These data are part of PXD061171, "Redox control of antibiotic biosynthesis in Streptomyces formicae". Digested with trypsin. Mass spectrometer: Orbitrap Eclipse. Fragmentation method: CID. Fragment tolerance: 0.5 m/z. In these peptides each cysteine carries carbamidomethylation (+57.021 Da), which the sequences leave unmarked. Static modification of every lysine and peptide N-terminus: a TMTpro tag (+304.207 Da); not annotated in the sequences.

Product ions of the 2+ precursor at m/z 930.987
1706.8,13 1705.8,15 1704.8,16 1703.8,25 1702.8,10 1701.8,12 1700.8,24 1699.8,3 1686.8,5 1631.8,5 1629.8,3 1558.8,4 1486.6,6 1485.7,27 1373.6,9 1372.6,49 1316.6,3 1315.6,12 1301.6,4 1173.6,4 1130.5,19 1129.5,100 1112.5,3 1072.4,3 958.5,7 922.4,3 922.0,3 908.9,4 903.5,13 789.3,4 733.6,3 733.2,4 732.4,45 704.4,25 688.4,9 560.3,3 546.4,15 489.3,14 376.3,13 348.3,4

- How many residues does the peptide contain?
  14 amino acid residues.

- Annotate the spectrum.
  560.3 y4, 688.4 y6 +GA, 789.3 y7 +T, 903.5 y8 +N, 1129.5 y10 +PE, 1315.6 y11 +W, 1372.6 y12 +G, 1485.7 y13 +L, 376.3 b1 +A, 546.4 b3 +LG, 732.4 b4 +W, 958.5 b6 +PE, 1173.6 b8 +NT, 1301.6 b10 +GA, 1558.8 b12 +AW, 1686.8 b13 +Q, 1112.5 y10-NH3, 348.3 a1, 704.4 a4, 489.3 b2 or y3, 922.0 prec-H2O++, 1130.5 y10 iso1, 1316.6 y11 iso1, 1373.6 y12 iso1, 1486.6 y13 iso1

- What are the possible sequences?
  1) ALGWPENTGAAWQR, high, 99%